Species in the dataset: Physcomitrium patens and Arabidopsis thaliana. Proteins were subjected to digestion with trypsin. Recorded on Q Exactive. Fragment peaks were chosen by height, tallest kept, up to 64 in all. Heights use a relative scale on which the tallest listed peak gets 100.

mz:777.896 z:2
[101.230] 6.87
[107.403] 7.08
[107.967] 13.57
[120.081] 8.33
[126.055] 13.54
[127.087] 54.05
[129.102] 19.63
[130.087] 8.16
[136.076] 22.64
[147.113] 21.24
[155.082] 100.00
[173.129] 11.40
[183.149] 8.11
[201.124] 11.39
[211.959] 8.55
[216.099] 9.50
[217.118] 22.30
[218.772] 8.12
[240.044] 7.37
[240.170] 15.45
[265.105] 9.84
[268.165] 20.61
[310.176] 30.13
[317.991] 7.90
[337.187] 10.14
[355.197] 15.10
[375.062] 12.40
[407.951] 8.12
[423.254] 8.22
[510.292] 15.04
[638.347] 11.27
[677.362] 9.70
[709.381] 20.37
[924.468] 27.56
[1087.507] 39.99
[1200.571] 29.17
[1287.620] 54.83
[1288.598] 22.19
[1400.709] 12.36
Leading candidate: GPLSLM[Dioxidation]SQAQSIYK - 0.90
Modifications: dioxidation on M6 | Explained intensity: 73% | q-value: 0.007 | Observed mass: 1553.777 Da | Order taken from the database: G1-P2, S7-Q8
Interpreted peaks:
* 127.087 = a2
* 129.102 = y1-H2O
* 130.087 = y1-NH3
* 136.076 = imm(Y)
* 147.113 = y1
* 155.082 = b2
* 173.129 = internal-LS-CO
* 201.124 = internal-LS
* 216.099 = internal-SQ
* 240.170 = a3
* 268.165 = b3
* 310.176 = y2
* 337.187 = b4-H2O
* 355.197 = b4
* 423.254 = y3
* 510.292 = y4
* 638.347 = y5
* 709.381 = y6
* 924.468 = y8
* 1087.507 = y9
* 1287.620 = y11
* 1400.709 = y12